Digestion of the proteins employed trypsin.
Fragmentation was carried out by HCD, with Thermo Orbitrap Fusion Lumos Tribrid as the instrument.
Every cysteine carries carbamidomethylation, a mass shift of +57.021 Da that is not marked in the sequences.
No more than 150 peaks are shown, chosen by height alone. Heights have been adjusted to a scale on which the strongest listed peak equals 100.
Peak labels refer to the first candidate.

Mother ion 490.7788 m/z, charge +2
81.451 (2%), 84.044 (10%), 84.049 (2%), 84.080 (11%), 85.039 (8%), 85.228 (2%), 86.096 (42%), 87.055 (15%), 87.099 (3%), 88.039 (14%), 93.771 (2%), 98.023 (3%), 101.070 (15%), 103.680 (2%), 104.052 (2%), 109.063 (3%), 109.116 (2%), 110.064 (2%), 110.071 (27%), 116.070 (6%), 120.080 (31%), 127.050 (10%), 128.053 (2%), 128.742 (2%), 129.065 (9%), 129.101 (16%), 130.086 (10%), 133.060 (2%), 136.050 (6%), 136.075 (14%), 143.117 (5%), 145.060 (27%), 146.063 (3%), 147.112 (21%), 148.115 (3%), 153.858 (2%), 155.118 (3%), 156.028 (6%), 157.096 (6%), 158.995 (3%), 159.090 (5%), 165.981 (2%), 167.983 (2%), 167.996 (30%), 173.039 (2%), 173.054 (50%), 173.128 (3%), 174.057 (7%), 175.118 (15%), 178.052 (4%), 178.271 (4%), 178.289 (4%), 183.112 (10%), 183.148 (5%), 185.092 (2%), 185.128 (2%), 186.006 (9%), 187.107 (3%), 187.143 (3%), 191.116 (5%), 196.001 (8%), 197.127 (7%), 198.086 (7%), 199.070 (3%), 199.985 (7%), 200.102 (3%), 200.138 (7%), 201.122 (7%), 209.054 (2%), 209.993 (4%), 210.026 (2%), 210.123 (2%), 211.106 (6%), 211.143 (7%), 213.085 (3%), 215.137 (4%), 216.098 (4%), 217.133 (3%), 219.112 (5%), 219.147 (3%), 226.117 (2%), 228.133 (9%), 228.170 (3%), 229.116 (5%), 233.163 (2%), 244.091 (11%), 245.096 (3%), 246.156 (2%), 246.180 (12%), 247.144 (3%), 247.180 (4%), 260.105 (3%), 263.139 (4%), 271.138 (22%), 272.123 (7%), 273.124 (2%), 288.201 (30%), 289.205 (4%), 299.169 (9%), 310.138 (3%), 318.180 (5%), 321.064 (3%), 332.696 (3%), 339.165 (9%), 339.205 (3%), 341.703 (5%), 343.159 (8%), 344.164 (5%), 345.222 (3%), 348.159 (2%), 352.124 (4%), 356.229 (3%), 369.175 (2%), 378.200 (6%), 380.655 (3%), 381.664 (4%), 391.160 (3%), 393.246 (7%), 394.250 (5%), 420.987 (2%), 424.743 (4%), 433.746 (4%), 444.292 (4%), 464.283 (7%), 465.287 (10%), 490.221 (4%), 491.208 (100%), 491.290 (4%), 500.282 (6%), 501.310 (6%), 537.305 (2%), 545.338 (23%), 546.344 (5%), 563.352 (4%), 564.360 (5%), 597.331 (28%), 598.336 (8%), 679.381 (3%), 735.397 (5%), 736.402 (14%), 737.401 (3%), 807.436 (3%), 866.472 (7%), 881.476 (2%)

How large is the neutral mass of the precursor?
Using (m/z − 1.00728) × 2, the mass is 979.543 Da.

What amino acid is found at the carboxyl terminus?
Arginine (R).

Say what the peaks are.
ion	m/z
immonium L/I	86.096
y2	288.201
y5	597.331
b3	271.138
a2	129.101
immonium N	87.055
y1	175.118
immonium D	88.039
y5++	299.169
y5 isotope	598.336
y4	500.282
b2	157.096
y2 isotope	289.205
y7-NH3	807.436
immonium L/I isotope	87.099
int. PPD	310.138
y8	881.476

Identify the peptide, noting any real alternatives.
1) VGNLPPDIR - very high

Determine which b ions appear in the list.
b2 and b3.

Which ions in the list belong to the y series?
y1, y2, y4, y5 and y8.

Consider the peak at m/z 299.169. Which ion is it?
The ion at m/z 299.169 is y5++, corresponding to the last 5 residues (PPDIR), charge 2+.